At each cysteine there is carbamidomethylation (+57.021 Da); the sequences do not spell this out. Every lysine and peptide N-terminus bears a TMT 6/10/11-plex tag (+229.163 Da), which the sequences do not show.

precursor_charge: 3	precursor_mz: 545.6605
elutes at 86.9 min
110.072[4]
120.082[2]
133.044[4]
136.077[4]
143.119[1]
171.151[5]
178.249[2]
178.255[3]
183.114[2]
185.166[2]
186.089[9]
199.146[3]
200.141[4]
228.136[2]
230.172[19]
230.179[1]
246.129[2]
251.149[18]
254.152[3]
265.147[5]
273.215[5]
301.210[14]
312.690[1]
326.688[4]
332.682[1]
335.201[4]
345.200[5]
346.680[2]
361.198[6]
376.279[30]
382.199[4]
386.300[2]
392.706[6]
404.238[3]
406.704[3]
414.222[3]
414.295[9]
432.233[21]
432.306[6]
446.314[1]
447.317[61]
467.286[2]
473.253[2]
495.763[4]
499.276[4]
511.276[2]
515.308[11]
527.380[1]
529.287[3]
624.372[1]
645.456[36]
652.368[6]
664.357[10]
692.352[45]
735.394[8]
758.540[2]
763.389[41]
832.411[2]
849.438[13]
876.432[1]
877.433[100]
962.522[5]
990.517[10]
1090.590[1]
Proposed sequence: DSPYANIVVAK
Confidence: near certain
Monoisotopic mass: 1633.9445 Da
Precursor error: +9.3 ppm
Share of listed intensity explained: 74%
Cleavages seen: 9 of 10
Protein: Lipoprotein (Dhaf_1485, B8FP12)
Position in protein: 234-244
Precursor neutral mass: 1633.960 Da
Order not shown by the fragments: none
Peak assignments: b6 = 877.433, y2 = 447.317, b4 = 692.352, b5 = 763.389, y4 = 645.456, y1 = 376.279, b2 = 432.233, tag ion = 230.172, a6 = 849.438, b7 = 990.517, a4 = 664.357, internal AN = 186.089, a5 = 735.394, internal VV-CO = 171.151, b1 = 345.200, a7 = 962.522, internal NI-CO = 200.141, Imm-Y = 136.077, b3 = 529.287, a2 = 404.238, internal VV = 199.146, b2-H2O = 414.222, y5 = 758.540, internal NI = 228.136, b3-H2O = 511.276

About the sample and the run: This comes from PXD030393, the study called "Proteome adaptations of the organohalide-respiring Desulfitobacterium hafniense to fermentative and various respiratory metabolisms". The biological material was derived from Desulfitobacterium hafniense DCB-2. Recorded for this sample: strain: DCB-2; material: cells; extract: OFF-Gel peptide fraction; fraction: 04. Enzyme: trypsin. Instrument: Orbitrap Fusion Lumos, HCD.